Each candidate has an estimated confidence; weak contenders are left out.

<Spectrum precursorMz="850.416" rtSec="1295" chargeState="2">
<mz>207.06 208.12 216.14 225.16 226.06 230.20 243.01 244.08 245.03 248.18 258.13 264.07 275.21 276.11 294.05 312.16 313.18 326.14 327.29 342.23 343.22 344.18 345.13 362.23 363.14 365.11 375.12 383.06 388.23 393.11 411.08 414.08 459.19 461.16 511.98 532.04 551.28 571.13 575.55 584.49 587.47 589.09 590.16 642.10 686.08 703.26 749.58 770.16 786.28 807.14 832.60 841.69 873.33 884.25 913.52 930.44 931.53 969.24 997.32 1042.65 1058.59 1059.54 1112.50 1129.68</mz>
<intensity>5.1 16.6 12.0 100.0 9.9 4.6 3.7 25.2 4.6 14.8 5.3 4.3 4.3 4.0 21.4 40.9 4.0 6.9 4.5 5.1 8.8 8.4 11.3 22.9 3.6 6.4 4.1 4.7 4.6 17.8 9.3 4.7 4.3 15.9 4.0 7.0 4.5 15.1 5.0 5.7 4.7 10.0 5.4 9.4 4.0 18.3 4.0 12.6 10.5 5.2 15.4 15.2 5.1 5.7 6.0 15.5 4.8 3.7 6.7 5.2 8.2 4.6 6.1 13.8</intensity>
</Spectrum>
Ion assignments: b(2)-H2O = 207.06; b(2) = 225.16; y(2)-H2O = 230.20; y(2) = 248.18; b(3)-H2O = 294.05; b(3) = 312.16; y(3)-NH3 = 345.13; y(3) = 362.23; y(3) iso1 = 363.14; a(4) = 383.06; b(4)-H2O = 393.11; b(4) = 411.08; y(4) = 461.16; y(5) = 532.04; b(5) = 571.13; y(6) = 589.09; b(6) = 642.10; y(7) = 703.26; b(7) = 770.16; y(9) = 873.33; b(9) = 884.25; y(10)-NH3 = 913.52; y(10) = 930.44; y(10) iso1 = 931.53; b(10) = 997.32; y(11) = 1058.59; y(11) iso1 = 1059.54; y(12)-NH3 = 1112.50; y(12) = 1129.68
Plausible peptides:
1) SHSVC(cam)AQGGINGAVNTK - secure
Mods: carbamidomethylation on C5; Cleavages seen: 14 of 16; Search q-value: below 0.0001; Source protein: Succinate dehydrogenase flavoprotein subunit (sdhA, P08065); Residues: 40-56; Precursor neutral mass: 1698.817 Da

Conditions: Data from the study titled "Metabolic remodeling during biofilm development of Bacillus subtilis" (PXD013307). Source organism: Bacillus subtilis subsp. subtilis NCIB 3610 = ATCC 6051 = DSM 10. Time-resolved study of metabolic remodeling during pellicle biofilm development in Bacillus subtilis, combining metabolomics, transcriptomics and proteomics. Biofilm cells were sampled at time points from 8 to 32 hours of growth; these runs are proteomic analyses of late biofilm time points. Sample conditions: strain: NCIB 3610; material: pellicle biofilm cells; time: 28 h. Peptides were produced with trypsin as the protease. Fragmentation = HCD. Fragment m/z values are accurate only to about 0.5.